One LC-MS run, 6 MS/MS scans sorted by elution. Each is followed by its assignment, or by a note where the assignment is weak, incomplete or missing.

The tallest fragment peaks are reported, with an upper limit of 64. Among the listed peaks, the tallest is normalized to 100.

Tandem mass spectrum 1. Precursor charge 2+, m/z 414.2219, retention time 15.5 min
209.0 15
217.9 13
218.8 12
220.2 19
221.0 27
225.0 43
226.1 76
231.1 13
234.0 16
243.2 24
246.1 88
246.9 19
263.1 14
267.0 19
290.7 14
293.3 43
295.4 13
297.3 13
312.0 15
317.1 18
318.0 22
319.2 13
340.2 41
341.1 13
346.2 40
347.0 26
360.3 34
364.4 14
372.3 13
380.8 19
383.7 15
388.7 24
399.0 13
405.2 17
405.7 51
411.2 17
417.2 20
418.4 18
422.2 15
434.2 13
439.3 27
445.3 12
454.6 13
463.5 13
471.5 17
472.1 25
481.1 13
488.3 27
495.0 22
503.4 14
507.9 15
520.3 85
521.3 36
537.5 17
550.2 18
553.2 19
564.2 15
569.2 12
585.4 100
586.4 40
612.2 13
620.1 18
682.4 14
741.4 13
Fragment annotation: y2 +VK (246.1), y3 +N (360.3), y4 +Q (488.3), y5 +P (585.4), y5++ (293.3), b2 +QN (243.2), b3 +P (340.2), y6-NH3 (682.4), b2-NH3 (226.1), precursor-H2O++ (405.2), y5 iso1 (586.4)
First choice: QNPQNVK (confidence 0.30)

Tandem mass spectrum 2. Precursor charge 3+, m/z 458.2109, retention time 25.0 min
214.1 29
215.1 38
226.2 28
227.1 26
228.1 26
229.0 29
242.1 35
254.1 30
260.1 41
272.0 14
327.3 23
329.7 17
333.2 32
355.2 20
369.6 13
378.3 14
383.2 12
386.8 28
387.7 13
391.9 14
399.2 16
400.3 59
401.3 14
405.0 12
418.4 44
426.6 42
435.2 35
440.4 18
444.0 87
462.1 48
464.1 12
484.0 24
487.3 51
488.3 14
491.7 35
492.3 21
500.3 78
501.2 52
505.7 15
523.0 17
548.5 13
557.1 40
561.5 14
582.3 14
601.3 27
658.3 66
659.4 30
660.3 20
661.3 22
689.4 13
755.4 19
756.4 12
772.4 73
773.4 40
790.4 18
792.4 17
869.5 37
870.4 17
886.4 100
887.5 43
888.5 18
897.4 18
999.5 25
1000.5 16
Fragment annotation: no assignments
First choice: not identified

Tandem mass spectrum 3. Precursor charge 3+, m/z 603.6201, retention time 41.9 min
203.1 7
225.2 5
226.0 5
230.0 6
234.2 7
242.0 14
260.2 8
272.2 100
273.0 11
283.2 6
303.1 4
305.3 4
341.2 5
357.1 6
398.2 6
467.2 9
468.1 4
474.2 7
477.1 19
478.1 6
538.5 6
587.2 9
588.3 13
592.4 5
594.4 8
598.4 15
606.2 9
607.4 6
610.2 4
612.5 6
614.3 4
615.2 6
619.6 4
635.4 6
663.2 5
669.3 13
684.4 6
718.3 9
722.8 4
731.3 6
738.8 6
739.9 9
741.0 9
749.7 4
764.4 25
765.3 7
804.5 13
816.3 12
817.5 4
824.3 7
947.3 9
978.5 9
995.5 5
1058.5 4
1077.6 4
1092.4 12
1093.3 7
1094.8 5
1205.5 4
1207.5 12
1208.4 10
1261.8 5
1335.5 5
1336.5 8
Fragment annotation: no assignments
First choice: none found

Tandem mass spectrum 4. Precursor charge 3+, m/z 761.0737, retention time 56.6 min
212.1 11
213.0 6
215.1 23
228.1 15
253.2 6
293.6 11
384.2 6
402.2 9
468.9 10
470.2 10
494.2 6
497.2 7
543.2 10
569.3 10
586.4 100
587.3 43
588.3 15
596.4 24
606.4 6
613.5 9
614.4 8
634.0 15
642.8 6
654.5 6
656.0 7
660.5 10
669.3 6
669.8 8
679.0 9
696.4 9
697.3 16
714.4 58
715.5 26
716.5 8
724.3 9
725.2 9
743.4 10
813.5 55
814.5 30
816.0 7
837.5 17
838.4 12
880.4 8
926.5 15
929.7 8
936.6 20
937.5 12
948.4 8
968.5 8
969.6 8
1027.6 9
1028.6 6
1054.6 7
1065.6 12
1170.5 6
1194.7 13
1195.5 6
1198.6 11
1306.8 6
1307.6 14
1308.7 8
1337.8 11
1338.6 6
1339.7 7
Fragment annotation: no assignments
First choice: unassigned

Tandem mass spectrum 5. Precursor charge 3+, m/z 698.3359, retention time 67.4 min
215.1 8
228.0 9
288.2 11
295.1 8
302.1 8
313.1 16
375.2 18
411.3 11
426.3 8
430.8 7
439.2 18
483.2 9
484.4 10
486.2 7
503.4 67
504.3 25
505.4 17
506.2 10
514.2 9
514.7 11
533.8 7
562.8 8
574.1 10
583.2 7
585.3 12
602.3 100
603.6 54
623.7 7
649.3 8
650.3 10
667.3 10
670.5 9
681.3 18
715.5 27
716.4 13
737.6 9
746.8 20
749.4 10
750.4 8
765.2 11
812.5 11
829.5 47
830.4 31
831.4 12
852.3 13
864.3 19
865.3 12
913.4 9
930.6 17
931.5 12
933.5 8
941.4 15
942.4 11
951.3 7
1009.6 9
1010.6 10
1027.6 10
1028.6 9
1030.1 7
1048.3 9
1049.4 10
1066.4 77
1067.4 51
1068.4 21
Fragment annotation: no assignments
First choice: unidentified

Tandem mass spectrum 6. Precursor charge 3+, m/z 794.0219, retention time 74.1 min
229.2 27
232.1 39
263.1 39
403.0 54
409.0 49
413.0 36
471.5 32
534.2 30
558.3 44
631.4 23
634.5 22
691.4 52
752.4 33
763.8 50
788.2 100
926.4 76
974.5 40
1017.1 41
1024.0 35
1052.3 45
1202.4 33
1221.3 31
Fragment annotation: no assignments
First choice: unassigned

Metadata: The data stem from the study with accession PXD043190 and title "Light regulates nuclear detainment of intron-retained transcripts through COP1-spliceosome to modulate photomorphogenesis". The sample was prepared from Arabidopsis thaliana. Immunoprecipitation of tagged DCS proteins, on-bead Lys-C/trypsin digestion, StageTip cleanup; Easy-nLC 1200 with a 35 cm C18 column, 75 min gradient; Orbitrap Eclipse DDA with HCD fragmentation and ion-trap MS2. The sample: genotype: DCS5 overexpression (YFP tag); treatment: immunoprecipitation bait DCS5 (YFP tag). Digestion enzyme: trypsin. Which fragmentation method? HCD. Fragment tolerance: 0.5 m/z.